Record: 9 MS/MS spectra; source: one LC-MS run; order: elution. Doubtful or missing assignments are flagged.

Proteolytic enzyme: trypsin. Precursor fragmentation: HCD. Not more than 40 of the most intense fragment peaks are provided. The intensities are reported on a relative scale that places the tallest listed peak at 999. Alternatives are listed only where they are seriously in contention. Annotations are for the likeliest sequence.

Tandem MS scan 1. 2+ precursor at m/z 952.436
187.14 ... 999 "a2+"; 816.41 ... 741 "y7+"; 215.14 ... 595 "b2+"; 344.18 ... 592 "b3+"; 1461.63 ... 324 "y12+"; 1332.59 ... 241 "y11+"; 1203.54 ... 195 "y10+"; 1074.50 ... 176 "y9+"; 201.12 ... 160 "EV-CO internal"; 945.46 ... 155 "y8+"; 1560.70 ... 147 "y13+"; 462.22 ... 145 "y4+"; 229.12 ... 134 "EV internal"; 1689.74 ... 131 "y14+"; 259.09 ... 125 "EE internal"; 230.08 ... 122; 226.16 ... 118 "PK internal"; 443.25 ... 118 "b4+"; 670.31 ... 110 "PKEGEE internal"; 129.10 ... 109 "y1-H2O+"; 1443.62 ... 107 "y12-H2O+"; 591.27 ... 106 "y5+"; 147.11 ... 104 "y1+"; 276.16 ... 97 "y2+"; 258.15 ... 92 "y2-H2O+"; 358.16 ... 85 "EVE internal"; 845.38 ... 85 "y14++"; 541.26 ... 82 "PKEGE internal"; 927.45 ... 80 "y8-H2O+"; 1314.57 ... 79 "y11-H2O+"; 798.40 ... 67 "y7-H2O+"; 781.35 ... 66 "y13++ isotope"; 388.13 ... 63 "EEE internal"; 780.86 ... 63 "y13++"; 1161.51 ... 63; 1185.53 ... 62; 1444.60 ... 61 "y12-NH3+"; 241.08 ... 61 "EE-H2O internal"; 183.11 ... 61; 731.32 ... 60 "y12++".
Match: TIEVEEEEEPKEGEEK
Assignment confidence: 0.99

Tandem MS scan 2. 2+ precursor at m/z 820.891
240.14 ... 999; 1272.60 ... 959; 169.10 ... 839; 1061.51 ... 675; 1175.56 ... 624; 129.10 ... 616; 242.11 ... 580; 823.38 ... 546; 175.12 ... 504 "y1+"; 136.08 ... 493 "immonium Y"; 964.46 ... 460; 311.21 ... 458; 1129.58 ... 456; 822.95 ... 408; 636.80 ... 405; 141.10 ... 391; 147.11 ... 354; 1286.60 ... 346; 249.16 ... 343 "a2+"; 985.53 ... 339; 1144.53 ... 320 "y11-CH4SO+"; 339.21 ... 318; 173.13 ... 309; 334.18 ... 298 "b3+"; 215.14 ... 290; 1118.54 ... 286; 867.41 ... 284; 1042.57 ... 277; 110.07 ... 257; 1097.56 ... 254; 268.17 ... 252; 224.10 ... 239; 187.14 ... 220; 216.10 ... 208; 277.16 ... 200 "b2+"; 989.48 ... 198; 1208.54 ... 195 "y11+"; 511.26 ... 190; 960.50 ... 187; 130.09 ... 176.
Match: YLGVSNGNM[Oxidation]QEGSLR
Assignment confidence: 0.90

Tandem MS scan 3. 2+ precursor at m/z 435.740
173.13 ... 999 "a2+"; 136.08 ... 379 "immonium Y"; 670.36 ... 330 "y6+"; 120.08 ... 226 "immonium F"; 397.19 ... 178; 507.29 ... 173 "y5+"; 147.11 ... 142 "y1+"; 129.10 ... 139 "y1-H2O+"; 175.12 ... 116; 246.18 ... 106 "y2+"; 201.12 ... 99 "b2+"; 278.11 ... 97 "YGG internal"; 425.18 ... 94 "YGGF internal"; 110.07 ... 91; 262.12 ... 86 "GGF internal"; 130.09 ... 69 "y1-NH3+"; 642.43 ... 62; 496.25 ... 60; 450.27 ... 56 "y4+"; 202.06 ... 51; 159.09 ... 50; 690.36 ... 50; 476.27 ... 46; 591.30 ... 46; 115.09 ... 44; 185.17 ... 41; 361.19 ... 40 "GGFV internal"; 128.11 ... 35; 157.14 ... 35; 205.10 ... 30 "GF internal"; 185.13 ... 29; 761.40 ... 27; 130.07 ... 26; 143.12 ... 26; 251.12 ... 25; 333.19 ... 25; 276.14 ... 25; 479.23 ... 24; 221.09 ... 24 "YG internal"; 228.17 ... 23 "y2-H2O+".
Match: SLYGGFVK
Assignment confidence: 0.98

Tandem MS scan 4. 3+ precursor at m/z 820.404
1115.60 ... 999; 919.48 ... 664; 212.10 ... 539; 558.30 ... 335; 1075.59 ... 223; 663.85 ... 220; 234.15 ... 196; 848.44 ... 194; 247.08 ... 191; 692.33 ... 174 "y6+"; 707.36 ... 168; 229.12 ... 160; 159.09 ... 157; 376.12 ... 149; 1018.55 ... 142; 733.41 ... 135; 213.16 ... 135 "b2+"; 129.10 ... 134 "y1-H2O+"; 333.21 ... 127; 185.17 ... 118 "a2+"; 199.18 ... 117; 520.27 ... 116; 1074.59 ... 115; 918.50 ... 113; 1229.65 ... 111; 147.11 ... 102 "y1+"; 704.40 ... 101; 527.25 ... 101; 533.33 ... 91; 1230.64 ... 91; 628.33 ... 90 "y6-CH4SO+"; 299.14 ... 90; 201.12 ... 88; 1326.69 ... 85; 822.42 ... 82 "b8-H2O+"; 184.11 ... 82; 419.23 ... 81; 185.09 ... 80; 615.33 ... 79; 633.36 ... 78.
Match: LVVDEAVNDDNSVVALNPATM[Oxidation]EK
Assignment confidence: 0.60
Runners-up: other [0.40]

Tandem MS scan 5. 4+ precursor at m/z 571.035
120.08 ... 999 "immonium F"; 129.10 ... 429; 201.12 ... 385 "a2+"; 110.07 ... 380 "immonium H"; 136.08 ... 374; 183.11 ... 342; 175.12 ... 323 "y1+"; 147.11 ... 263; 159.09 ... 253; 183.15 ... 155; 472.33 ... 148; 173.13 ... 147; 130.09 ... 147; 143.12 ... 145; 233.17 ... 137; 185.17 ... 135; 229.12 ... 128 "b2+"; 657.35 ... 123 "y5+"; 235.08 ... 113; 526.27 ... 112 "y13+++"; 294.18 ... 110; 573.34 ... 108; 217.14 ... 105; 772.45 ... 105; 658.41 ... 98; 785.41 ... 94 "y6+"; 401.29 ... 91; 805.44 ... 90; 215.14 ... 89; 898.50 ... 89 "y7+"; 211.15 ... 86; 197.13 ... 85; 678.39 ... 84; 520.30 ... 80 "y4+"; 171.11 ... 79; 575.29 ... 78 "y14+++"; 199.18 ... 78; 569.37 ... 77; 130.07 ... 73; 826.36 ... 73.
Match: EVETVFHEFGHALQHMLTR
Assignment confidence: 0.90

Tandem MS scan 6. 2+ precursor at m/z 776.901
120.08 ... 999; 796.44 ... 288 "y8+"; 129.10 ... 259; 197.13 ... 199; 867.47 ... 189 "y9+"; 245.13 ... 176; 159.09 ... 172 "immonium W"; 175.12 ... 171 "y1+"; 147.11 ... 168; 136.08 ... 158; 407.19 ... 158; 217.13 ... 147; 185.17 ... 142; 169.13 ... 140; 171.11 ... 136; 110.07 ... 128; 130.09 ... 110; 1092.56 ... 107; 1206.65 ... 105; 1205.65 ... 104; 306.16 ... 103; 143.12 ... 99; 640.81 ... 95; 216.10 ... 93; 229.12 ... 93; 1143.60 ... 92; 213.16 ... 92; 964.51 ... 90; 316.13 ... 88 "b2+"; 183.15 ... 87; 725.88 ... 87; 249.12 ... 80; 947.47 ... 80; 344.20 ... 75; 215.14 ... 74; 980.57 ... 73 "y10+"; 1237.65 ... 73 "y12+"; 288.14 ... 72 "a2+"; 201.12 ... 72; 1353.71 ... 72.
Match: WEWAIAPGVSPSPR
Assignment confidence: 0.90

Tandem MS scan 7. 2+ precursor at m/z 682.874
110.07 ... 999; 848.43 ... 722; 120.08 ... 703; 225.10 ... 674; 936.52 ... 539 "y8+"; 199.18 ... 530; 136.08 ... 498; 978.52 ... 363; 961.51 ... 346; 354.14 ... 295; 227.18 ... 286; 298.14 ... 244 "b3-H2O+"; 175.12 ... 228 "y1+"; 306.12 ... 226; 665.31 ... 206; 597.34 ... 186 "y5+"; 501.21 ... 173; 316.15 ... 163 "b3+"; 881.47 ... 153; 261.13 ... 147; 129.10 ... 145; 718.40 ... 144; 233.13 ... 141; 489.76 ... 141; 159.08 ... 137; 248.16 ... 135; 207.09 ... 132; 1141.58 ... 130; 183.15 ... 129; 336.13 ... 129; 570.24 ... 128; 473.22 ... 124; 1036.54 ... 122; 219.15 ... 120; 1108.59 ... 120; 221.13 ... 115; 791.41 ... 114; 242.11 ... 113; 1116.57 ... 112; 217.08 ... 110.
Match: DSIIPLEPVPER
Assignment confidence: 0.90

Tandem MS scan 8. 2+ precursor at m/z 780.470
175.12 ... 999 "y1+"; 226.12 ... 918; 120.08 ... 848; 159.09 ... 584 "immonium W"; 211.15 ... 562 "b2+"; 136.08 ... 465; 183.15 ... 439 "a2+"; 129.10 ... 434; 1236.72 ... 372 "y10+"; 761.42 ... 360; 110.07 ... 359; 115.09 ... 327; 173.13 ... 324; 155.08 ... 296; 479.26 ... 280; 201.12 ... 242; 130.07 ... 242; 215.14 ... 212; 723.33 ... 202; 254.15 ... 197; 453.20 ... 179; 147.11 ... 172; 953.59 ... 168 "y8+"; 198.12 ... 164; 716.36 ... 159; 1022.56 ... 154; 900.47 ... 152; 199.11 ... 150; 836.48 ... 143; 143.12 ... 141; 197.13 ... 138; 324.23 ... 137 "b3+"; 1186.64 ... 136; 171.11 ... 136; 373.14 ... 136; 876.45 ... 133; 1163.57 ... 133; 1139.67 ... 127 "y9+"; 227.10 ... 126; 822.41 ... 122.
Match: IPLPWELLQPVVR
Assignment confidence: 0.90

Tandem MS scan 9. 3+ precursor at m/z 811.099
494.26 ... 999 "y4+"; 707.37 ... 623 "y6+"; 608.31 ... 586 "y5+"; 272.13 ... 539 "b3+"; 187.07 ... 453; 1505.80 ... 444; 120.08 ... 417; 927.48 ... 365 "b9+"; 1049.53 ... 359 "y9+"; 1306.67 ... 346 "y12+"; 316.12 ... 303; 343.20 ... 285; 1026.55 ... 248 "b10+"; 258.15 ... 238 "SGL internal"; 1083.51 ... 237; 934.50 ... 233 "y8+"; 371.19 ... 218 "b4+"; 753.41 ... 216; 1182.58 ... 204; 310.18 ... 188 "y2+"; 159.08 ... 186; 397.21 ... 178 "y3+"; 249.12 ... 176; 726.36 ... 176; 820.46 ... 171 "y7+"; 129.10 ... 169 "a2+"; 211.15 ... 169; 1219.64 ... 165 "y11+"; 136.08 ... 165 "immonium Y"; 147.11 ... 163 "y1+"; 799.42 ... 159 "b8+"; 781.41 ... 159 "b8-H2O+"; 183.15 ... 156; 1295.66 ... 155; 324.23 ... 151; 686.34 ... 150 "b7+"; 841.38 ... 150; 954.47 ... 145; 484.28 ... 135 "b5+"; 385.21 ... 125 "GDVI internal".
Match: VGDVIDSIQVVSGLDNLVNPSYK
Assignment confidence: 0.99